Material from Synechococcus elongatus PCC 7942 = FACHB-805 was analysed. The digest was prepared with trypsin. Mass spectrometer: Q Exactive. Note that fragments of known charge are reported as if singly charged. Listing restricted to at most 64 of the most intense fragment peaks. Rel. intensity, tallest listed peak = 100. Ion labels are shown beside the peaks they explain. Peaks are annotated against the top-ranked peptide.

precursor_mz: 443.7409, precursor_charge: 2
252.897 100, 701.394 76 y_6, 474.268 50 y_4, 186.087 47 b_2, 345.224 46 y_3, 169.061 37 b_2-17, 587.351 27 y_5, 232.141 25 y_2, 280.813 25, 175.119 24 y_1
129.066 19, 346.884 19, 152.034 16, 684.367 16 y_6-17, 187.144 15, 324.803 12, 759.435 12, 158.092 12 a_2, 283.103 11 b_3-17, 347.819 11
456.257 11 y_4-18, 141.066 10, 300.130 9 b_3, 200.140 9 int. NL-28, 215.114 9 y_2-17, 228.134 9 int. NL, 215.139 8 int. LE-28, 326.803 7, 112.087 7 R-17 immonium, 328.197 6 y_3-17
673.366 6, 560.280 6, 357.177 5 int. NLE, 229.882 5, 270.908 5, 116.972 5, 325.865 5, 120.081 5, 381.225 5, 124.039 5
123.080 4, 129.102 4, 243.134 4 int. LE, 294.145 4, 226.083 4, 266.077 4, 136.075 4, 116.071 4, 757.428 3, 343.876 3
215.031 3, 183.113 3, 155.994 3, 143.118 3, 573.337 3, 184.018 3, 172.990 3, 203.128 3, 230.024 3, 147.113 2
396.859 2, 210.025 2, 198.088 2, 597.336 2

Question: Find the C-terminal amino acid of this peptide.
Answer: R (arginine).

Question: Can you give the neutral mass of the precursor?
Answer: 885.467 Da, found by subtracting 1.00728 from the m/z and multiplying the difference by 2.

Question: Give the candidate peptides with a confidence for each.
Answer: GQNLELGR
P(correct): 99%
Alternative assignments: nothing close

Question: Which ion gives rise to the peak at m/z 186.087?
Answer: The peak at m/z 186.087 is the ion b_2, which here means the first 2 residues (GQ), charge 1+.

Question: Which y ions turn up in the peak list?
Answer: y1, y2, y3, y4, y5 and y6.

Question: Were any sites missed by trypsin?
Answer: Missed sites: 0.

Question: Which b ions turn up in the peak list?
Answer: b2 and b3.